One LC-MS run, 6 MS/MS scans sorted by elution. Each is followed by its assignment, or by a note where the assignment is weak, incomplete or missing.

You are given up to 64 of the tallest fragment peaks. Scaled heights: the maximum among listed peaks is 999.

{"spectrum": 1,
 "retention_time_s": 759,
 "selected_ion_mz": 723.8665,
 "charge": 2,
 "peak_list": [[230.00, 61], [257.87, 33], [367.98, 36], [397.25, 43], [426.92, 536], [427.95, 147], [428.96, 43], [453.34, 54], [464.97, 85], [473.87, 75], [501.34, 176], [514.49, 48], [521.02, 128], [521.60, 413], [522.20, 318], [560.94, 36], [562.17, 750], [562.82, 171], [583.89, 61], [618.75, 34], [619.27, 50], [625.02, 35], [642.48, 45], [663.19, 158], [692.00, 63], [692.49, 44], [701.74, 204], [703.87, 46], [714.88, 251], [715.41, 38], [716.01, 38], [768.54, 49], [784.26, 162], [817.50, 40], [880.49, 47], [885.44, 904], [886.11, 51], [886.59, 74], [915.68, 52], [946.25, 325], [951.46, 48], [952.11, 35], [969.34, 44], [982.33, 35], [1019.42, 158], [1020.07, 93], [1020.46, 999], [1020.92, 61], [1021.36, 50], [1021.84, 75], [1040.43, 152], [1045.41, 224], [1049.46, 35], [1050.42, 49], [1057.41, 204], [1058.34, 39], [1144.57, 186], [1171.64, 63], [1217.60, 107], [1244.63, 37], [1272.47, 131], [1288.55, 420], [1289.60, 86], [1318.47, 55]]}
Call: (+229.16)-C(+57.02)GDTGPEVVQR
Certainty: confident, 99%
Calculated monoisotopic mass: 1445.7136 Da; Explained intensity: 40%; Backbone bonds with an ion: 7 of 10; From protein: GTP cyclohydrolase 1 type 2 homolog (ybgI, P0AFP8); Species: Escherichia coli; Specificity: one end was not made by the enzyme; Order not fixed by the main ion series: G2-D3, G5-E7
Annotation: y8 at 885.44; b3 at 562.17; b7 at 946.25; p-H2O++ at 714.88; b8 at 1045.41; y10 at 1057.41; b9 at 1144.57; y4 at 501.34; y7 at 784.26; b4 at 663.19; y10-NH3 at 1040.43; b10 at 1272.47; y10 isotope at 1058.34; y9-H2O at 982.33

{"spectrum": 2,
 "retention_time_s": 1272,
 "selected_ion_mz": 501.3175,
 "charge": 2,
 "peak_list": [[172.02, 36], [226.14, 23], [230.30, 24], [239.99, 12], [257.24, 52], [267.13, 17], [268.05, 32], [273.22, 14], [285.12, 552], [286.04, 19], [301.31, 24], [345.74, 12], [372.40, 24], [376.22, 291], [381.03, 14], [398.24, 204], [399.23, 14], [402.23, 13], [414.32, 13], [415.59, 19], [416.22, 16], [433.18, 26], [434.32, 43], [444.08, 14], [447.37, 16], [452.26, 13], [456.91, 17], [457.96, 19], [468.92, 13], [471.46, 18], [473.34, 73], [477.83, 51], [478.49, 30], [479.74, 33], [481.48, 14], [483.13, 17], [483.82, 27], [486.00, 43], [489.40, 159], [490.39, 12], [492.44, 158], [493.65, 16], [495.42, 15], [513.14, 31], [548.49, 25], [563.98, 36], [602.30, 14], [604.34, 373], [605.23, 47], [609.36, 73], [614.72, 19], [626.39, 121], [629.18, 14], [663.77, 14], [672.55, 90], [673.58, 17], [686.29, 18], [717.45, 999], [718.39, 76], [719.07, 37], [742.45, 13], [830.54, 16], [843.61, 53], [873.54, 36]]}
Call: NGIIDLK(+229.16)
Certainty: confident, 99%
Calculated monoisotopic mass: 1000.6120 Da; Explained intensity: 74%; Backbone bonds with an ion: 5 of 6; From protein: Cysteine desulfurase IscS (iscS, P0A6B9); Species: Escherichia coli; Order not fixed by the main ion series: N1-G2
Annotation: y4 at 717.45; b3 at 285.12; y3 at 604.34; y1 at 376.22; b4 at 398.24; y2 at 489.40; p-H2O++ at 492.44; b6 at 626.39; y4 isotope at 718.39; b6-NH3 at 609.36; a3 at 257.24; y3 isotope at 605.23; b2 at 172.02; b3-NH3 at 268.05; b5 at 513.14; b4 isotope at 399.23; y2 isotope at 490.39

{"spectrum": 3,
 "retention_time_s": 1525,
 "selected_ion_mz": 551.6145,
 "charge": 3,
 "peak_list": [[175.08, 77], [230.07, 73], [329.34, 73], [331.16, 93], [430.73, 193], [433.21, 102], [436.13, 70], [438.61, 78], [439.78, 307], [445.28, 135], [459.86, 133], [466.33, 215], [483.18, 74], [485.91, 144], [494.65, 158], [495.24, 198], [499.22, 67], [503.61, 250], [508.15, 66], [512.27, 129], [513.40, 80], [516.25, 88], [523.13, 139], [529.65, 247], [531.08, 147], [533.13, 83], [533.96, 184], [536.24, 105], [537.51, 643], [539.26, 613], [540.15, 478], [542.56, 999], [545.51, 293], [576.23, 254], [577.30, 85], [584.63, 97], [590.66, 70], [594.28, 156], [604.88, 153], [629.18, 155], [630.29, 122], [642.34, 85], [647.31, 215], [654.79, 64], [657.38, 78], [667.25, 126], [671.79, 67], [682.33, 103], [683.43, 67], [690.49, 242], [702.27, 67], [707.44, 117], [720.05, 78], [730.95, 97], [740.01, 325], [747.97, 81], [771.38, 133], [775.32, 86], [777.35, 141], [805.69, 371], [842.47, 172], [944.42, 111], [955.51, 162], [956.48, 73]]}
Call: (+229.16)-AAEEFTQAMNGVR
Certainty: fairly confident, 90%
Calculated monoisotopic mass: 1651.8191 Da; Explained intensity: 29%; Backbone bonds with an ion: 9 of 12; From protein: tRNA/tmRNA (uracil-C(5))-methyltransferase (trmA, Q8X723); Species: Escherichia coli; Specificity: one end was not made by the enzyme; Order not fixed by the main ion series: A1-E4
Annotation: b8++ at 539.26; b12++ at 740.01; b6++ at 439.78; y5 at 576.23; b11++ at 690.49; y6 at 647.31; b9++ at 604.88; b5 at 777.35; y4 at 445.28; y9++ at 512.27; b12-H2O++ at 730.95; y3 at 331.16; y7 at 775.32; y5 isotope at 577.30; y8++ at 438.61; y1 at 175.08; b3-H2O at 483.18

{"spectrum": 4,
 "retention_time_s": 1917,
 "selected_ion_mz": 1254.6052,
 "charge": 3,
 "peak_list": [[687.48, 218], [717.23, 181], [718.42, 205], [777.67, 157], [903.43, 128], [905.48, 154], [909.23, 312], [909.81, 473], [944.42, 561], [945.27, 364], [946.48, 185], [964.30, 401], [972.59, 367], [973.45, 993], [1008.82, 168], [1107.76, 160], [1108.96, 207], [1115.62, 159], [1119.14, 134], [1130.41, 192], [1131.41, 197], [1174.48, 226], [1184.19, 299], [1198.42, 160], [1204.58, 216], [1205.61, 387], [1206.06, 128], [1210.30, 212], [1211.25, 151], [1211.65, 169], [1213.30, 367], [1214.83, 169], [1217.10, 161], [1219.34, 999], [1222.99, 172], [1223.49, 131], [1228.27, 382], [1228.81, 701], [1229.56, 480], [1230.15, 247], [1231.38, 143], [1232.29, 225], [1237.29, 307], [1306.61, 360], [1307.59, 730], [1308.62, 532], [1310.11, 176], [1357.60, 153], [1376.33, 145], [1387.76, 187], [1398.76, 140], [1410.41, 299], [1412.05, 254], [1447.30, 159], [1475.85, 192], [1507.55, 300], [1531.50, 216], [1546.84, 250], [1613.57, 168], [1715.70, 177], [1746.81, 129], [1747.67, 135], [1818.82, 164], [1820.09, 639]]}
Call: (+229.16)-AGYPVSVSSGATPAASNAPSVESAQN(+0.98)GEPEQGNMLR with an M+1 precursor
Certainty: fairly confident, 85%
Calculated monoisotopic mass: 3759.7849 Da; Explained intensity: 26%; Backbone bonds with an ion: 12 of 35; From protein: Probable L,D-transpeptidase YnhG (ynhG, P76193); Species: Escherichia coli; Order not fixed by the main ion series: A1-V5, S6-V7, S8-A11, P13-A15, S16-N17, P19-E22, S23-A24, Q25-N26, G27-E28, P29-E30, Q31-R36
Annotation: y8 at 944.42; b18++ at 909.81; b11 at 1205.61; y24++ at 1228.27; y18++ at 972.59; y8 isotope at 945.27; b12 at 1306.61; y12++ at 687.48; y14 at 1531.50; y21++ at 1108.96; y6 at 718.42; y10 at 1130.41; b5 at 717.23; b22++ at 1115.62; b17 isotope at 1747.67; b17 at 1746.81; b7 at 903.43

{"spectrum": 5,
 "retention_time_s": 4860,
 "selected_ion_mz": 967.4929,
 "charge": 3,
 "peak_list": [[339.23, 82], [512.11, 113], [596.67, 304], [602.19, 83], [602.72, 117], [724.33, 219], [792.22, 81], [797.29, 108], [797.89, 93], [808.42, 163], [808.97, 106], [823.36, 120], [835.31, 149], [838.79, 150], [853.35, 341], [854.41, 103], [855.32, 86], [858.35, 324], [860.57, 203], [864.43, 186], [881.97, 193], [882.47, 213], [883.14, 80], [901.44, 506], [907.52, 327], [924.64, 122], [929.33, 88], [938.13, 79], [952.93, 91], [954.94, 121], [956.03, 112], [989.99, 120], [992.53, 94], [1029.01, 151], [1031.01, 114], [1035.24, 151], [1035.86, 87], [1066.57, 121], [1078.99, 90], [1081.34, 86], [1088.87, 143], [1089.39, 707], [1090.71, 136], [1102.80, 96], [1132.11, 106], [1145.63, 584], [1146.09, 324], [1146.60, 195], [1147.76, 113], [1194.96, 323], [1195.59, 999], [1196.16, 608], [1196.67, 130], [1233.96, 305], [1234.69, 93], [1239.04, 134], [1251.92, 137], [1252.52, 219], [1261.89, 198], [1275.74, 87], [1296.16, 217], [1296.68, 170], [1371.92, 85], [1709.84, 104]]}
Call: ASNSTYK(+229.16)PLPQAGAFGEEVIVNSEY
Certainty: confident, 98%
Calculated monoisotopic mass: 2899.4443 Da; Explained intensity: 38%; Backbone bonds with an ion: 11 of 24; From protein: Class B acid phosphatase (aphA, P0AE22); Species: Escherichia coli; Order not fixed by the main ion series: A1-S2, N3-L9, P10-A14, E24-Y25
Annotation: b21++ at 1195.59; b19++ at 1089.39; b20++ at 1145.63; b16-H2O++ at 901.44; b9++ at 596.67; y6 at 724.33; b22++ at 1252.52; b23++ at 1296.16; b15++ at 882.47; b14++ at 808.42; y7 at 823.36; y4 at 512.11; y16 at 1709.84; y9 at 1081.34; y23++ at 1371.92

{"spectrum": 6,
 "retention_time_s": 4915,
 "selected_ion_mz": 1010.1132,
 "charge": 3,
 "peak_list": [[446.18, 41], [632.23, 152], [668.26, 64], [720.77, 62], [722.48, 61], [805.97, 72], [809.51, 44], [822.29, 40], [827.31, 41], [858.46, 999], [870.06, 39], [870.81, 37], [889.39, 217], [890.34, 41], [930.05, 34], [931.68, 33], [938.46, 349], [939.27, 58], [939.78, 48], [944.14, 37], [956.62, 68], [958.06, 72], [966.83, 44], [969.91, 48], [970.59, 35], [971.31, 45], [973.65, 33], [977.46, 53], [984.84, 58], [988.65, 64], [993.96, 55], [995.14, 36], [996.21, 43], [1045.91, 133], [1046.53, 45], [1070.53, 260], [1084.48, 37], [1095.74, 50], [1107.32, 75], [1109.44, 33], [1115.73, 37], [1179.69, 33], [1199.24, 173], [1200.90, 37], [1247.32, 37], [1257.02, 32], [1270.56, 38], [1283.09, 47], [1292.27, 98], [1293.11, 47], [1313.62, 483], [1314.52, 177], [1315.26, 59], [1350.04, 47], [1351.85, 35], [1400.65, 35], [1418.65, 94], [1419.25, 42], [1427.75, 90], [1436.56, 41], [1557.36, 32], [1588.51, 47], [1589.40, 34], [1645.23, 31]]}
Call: (+229.16)-TDADAADLITSDC(+57.02)DPYDSEFITGER and a sodium ion in place of a proton (+21.982 Da), position not fixed by the fragments
Certainty: tentative, 40%
Annotation: y8 at 938.46; y18++ at 1070.53; b7 at 889.39; y21++ at 1199.24; b4 at 632.23; b17++ at 1045.91; y23++ at 1292.27; b12 at 1418.65; b24++ at 1427.75; y13++ at 805.97; y11++ at 668.26; y6 at 722.48; y8 isotope at 939.27; b16++ at 977.46; b2 at 446.18; b7 isotope at 890.34; b12-H2O at 1400.65

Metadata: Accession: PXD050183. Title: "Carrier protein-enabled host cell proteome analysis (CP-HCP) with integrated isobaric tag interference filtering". The sample was taken from Escherichia coli. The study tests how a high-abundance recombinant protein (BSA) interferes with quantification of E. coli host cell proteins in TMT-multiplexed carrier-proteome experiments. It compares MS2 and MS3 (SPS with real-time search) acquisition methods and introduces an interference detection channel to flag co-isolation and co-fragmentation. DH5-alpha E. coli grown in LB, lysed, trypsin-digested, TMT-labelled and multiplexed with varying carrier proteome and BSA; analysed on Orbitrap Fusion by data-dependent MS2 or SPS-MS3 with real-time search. Conditions of this sample: strain: DH5-alpha; material: cell lysate digest; medium: LB broth. The enzyme used for digestion was trypsin. MS/MS on Orbitrap Fusion, fragmentation by CID. Fragment m/z values are accurate only to about 0.5.